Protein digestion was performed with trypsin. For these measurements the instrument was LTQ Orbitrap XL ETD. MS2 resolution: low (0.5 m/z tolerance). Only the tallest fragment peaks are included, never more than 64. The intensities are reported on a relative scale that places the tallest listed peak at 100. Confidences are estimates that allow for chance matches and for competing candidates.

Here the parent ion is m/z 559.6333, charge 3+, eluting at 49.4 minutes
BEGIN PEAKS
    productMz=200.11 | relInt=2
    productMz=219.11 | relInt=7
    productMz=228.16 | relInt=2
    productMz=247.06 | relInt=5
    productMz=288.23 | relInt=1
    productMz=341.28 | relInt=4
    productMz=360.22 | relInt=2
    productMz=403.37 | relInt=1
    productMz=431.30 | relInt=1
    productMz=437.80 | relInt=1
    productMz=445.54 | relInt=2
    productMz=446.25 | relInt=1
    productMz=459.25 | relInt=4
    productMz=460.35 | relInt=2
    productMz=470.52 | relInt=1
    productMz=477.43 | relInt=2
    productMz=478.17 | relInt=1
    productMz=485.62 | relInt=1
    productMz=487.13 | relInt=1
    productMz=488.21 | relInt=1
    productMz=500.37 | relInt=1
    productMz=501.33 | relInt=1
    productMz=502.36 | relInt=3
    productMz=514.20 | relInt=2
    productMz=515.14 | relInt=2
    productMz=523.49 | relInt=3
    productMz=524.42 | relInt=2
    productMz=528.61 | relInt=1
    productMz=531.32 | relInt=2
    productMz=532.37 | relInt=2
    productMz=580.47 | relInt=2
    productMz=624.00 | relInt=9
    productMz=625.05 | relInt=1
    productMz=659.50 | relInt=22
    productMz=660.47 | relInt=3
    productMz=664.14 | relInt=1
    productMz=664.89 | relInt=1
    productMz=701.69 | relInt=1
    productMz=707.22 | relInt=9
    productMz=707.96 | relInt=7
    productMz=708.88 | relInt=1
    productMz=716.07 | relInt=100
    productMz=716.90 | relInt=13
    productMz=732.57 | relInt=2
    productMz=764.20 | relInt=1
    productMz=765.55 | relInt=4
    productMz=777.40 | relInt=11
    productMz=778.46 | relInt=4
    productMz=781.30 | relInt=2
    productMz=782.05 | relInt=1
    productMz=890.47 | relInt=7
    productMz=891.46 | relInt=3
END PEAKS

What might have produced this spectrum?
  FVLASIEEKENELR | firm

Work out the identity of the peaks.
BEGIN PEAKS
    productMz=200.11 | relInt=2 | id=none
    productMz=219.11 | relInt=7 | id=a(2)
    productMz=228.16 | relInt=2 | id=none
    productMz=247.06 | relInt=5 | id=b(2)
    productMz=288.23 | relInt=1 | id=none
    productMz=341.28 | relInt=4 | id=none
    productMz=360.22 | relInt=2 | id=none
    productMz=403.37 | relInt=1 | id=none
    productMz=431.30 | relInt=1 | id=none
    productMz=437.80 | relInt=1 | id=none
    productMz=445.54 | relInt=2 | id=none
    productMz=446.25 | relInt=1 | id=none
    productMz=459.25 | relInt=4 | id=y(7) 2+
    productMz=460.35 | relInt=2 | id=none
    productMz=470.52 | relInt=1 | id=none
    productMz=477.43 | relInt=2 | id=none
    productMz=478.17 | relInt=1 | id=none
    productMz=485.62 | relInt=1 | id=none
    productMz=487.13 | relInt=1 | id=none
    productMz=488.21 | relInt=1 | id=none
    productMz=500.37 | relInt=1 | id=none
    productMz=501.33 | relInt=1 | id=none
    productMz=502.36 | relInt=3 | id=none
    productMz=514.20 | relInt=2 | id=none
    productMz=515.14 | relInt=2 | id=none
    productMz=523.49 | relInt=3 | id=none
    productMz=524.42 | relInt=2 | id=none
    productMz=528.61 | relInt=1 | id=none
    productMz=531.32 | relInt=2 | id=none
    productMz=532.37 | relInt=2 | id=none
    productMz=580.47 | relInt=2 | id=none
    productMz=624.00 | relInt=9 | id=y(10) 2+
    productMz=625.05 | relInt=1 | id=none
    productMz=659.50 | relInt=22 | id=y(11) 2+
    productMz=660.47 | relInt=3 | id=none
    productMz=664.14 | relInt=1 | id=none
    productMz=664.89 | relInt=1 | id=none
    productMz=701.69 | relInt=1 | id=none
    productMz=707.22 | relInt=9 | id=y(12)-H2O 2+ or y(12)-NH3 2+
    productMz=707.96 | relInt=7 | id=none
    productMz=708.88 | relInt=1 | id=none
    productMz=716.07 | relInt=100 | id=y(12) 2+
    productMz=716.90 | relInt=13 | id=none
    productMz=732.57 | relInt=2 | id=none
    productMz=764.20 | relInt=1 | id=none
    productMz=765.55 | relInt=4 | id=y(13) 2+
    productMz=777.40 | relInt=11 | id=none
    productMz=778.46 | relInt=4 | id=none
    productMz=781.30 | relInt=2 | id=none
    productMz=782.05 | relInt=1 | id=none
    productMz=890.47 | relInt=7 | id=none
    productMz=891.46 | relInt=3 | id=none
END PEAKS

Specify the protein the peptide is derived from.
Uncharacterized protein (ECC02_005746, A0A7J6Y521), residues 230 to 243 (shared; other genes: 6).

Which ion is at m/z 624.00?
The identity of the m/z 624.00 peak is y(10) 2+: the last 10 residues (SIEEKENELR), charge 2+.

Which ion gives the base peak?
Peak at m/z 716.07, assigned y(12) 2+: the last 12 residues (LASIEEKENELR), charge 2+.